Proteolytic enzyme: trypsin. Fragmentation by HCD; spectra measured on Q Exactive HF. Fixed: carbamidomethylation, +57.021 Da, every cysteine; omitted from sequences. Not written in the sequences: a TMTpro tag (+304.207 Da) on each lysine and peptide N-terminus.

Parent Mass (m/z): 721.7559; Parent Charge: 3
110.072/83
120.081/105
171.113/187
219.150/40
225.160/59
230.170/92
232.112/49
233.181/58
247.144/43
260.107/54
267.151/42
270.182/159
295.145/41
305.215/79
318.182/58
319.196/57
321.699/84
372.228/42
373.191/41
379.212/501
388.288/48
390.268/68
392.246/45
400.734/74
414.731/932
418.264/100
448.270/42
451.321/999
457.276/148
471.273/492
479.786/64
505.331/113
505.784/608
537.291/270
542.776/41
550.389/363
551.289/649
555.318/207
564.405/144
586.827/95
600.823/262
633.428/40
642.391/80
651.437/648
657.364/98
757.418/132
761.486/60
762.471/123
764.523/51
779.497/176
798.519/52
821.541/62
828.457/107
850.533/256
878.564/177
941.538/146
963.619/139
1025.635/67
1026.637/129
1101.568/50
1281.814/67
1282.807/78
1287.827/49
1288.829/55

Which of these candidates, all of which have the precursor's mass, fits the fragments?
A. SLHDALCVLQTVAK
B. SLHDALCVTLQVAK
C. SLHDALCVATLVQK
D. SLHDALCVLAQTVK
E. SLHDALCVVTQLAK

D fits best.

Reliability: 99%
Fragment matches:
y1 451.321
y2 550.389
y3 651.437
y4 779.497
y5 850.533
y6 963.619
b1 392.246
b2 505.331
b3 642.391
b3(2+) 321.699
b4 757.418
b4(2+) 379.212
b5 828.457
b5(2+) 414.731
b6 941.538
b6(2+) 471.273
b7 1101.568
b7(2+) 551.289
b8(2+) 600.823
b9(2+) 657.364
y3-H2O 633.428
y4-H2O 761.486
y4-NH3 762.471
int CV-CO 232.112
int CV 260.107
int LCV 373.191
immonium H 110.072
whole tag 305.215